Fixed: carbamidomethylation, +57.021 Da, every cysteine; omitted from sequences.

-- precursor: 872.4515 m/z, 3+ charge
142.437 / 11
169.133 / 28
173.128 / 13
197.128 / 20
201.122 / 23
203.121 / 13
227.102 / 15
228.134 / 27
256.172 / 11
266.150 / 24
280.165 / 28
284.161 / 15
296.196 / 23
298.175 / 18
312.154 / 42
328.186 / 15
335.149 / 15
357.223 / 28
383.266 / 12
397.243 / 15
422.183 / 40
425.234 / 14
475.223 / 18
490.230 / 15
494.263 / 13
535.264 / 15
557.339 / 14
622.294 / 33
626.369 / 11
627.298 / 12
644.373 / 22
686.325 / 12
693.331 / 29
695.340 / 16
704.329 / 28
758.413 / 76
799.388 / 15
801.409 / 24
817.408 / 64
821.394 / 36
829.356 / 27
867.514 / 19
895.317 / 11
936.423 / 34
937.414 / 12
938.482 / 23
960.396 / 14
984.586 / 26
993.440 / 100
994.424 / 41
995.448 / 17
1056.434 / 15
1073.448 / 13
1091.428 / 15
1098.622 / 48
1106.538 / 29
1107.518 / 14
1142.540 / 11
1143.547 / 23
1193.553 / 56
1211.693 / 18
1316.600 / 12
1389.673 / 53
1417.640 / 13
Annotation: y2 +TK(+8.01) at 256.172, y3 +T at 357.223, y5 +SI at 557.339, y6 +S at 644.373, y7 +N at 758.413, y9 +II at 984.586, y10 +N at 1098.622, y11 +L at 1211.693, b2 +IS at 201.122, b11 at 1142.540, y6-H2O at 626.369, b3-H2O at 296.196, a2 at 173.128, int. SIP-H2O at 280.165, int. SIP at 298.175, int. PVD at 312.154, int. VDI at 328.186, int. SIPV at 397.243, int. PVDISD at 627.298
Assignment: ISIPVDISDSDMMLNIINSSITTK(+8.01), highly likely, 90%
PTMs: a heavy SILAC label on K24 | Share of listed intensity explained: 29% | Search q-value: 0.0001 | From protein: T-complex protein 1 subunit gamma (CCT3, P49368) | Precursor neutral mass: 2614.333 Da | Order taken from the database: I1-S2, I3-D11, S20-I21, T23-K24

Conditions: The biological material was derived from Homo sapiens. The sample: strain: HEK293T; material: cells; extract: FLAG pull-down of PP7-tagged RNA. The enzyme used for digestion was trypsin. Acquired on Orbitrap Fusion with HCD.